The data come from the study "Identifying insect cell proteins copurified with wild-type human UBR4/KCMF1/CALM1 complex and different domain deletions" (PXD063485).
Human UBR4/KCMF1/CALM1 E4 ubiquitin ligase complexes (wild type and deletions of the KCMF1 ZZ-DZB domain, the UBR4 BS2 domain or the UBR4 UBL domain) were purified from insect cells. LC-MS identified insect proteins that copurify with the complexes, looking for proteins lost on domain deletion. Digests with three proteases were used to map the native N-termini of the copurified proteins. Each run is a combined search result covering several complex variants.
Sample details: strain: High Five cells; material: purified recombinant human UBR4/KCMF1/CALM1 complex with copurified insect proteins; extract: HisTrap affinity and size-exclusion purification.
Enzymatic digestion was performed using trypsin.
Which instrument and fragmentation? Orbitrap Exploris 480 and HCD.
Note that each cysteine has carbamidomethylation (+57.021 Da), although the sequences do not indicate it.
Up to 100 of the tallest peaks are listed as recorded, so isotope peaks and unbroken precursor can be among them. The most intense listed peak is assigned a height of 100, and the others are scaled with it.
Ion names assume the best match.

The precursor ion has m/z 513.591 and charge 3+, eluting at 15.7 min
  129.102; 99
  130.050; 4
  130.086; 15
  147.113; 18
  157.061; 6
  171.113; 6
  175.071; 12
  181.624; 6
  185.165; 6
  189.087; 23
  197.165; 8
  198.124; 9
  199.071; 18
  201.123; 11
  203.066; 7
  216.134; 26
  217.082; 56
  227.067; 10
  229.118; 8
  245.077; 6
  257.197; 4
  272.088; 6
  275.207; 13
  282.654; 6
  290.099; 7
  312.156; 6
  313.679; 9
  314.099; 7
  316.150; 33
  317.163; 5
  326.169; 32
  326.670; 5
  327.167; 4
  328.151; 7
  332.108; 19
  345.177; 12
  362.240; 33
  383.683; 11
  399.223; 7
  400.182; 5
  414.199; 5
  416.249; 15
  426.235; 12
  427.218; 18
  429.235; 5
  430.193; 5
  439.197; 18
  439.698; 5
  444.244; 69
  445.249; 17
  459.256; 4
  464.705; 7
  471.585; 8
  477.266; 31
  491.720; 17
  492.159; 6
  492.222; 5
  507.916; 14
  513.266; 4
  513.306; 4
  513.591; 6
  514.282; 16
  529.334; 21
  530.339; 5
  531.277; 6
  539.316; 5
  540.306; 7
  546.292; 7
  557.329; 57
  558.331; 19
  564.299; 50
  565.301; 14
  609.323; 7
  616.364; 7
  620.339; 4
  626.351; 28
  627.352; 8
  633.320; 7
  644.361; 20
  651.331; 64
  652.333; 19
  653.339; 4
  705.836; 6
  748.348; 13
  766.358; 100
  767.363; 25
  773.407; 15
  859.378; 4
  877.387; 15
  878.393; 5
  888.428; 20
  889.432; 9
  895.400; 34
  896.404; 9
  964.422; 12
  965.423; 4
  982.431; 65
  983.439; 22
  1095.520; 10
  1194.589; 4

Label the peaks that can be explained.
y1 +K	147.11
y2 +K	275.21
y3 +S	362.24
y3++	181.62
y4 +D	477.27
y5 +S	564.30
y5++	282.65
y6 +S	651.33
y6++	326.17
y7 +D	766.36
y7++	383.68
y8 +E	895.40
y9 +S	982.43
y9++	491.72
y10 +I	1095.52
y11 +V	1194.59
y13++ +SE	705.84
b2 +KS	216.13
b3 +E	345.18
b4 +V	444.24
b5 +I	557.33
b6 +S	644.36
b7 +E	773.41
b8 +D	888.43
y1-H2O	129.10
y1-NH3	130.09
y2-H2O	257.20
y4-H2O	459.26
y5-H2O	546.29
y6-H2O	633.32
y6-H2O++	317.16
y7-H2O	748.35
y8-H2O	877.39
y8-H2O++	439.20
y9-H2O	964.42
b2-H2O	198.12
b3-H2O	327.17
b3-NH3	328.15
b4-H2O	426.24
b4-NH3	427.22
b5-H2O	539.32
b5-NH3	540.31
b6-H2O	626.35
b6-H2O++	313.68
a4	416.25
a5	529.33
a6	616.36
precursor-NH3+++	507.92
precursor+++	513.59
internal SS-H2O	157.06
internal SS	175.07
internal SE-CO	189.09
internal SE-H2O	199.07
internal IS	201.12
internal DS	203.07
internal SE	217.08
internal ED-H2O	227.07
internal EV	229.12
internal ED	245.08
internal DSS-H2O	272.09
internal DSS	290.10
internal SED-H2O	314.10
internal SEV	316.15
internal SED	332.11
internal SEVI	429.24
y6++ isotope	326.67
y8-H2O++ isotope	439.70
b4 isotope	445.25
y9++ isotope	492.22
a5 isotope	530.34
b5 isotope	558.33
y5 isotope	565.30
b6-H2O isotope	627.35
y6 isotope	652.33
y6 2nd isotope	653.34
y7 isotope	767.36
y8-H2O isotope	878.39
b8 isotope	889.43
y8 isotope	896.40
y9-H2O isotope	965.42
y9 isotope	983.44

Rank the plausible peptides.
{"KSEVISEDSSDSKK": "near certain, 99%"}